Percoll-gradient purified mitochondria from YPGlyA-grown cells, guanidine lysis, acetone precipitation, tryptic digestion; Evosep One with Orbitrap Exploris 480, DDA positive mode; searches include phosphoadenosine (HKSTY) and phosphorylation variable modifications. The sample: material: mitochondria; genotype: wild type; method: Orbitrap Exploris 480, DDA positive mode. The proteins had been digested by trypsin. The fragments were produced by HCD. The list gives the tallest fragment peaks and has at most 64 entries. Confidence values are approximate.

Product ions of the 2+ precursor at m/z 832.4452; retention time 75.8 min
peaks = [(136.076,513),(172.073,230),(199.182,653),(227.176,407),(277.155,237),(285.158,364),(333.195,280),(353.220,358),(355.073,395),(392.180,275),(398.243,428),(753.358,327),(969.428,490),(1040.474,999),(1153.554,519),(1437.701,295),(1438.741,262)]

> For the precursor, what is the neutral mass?
The m/z less the proton mass (1.00728), all multiplied by 2, is 1662.876 Da.

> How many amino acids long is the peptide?
It contains 15 residues.

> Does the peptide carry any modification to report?
No, none.

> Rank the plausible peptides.
LLGNLIASEGEFSWK (confidence 0.99)

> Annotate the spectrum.
* 333.195 = y2
* 753.358 = y6
* 969.428 = y8
* 1040.474 = y9
* 1153.554 = y10
* 1437.701 = y13
* 227.176 = b2
* 398.243 = b4
* 199.182 = a2
* 172.073 = internal GN
* 285.158 = internal LGN

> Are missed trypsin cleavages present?
The peptide contains none.

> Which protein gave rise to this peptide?
ATPase expression protein 3 (AEP3, Q12089), residues 503 to 517.

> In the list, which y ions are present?
y2, y6, y8, y9, y10 and y13.

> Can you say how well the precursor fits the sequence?
The calculated m/z comes out at 832.4381, for an error of +8.5 ppm.